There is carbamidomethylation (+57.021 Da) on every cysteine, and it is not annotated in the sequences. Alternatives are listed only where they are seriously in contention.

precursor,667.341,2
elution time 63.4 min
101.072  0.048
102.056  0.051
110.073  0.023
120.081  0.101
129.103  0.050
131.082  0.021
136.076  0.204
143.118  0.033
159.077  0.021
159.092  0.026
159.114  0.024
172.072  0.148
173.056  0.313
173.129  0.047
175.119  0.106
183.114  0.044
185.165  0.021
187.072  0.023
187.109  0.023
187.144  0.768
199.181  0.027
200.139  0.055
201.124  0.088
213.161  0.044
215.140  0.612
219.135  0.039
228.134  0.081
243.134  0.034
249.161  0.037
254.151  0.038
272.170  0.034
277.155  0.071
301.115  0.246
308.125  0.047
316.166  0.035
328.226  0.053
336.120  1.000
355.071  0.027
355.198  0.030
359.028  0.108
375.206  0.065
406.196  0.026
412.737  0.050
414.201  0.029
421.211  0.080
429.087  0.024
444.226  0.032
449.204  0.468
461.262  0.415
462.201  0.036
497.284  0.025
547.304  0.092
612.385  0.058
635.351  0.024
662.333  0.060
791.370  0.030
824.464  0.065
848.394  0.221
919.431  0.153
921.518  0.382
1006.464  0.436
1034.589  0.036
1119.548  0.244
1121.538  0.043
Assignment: TIISAGEDCLVR (confidence 99%)
Modifications: only the fixed ones; Chemical formula: C55H96N16O20S; Calculated mass: 1332.6708 Da; Intensity explained: 36%; Bond coverage: 8 of 11; Protein's organism: Marchantia polymorpha; Residues whose order the peaks leave open: T1-I2, C9-V11
Assignments: 187.144 is a2, 215.140 is b2, 1006.464 is y9, 1119.548 is y10, 848.394 is y7, 919.431 is y8, 175.119 is y1, 547.304 is y4, 662.333 is y5, 328.226 is b3, 102.056 is immonium E, 791.370 is y6

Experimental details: The origin of the sample is Marchantia polymorpha. Cleavage enzyme: trypsin. Precursors were fragmented using HCD; instrument: Q Exactive.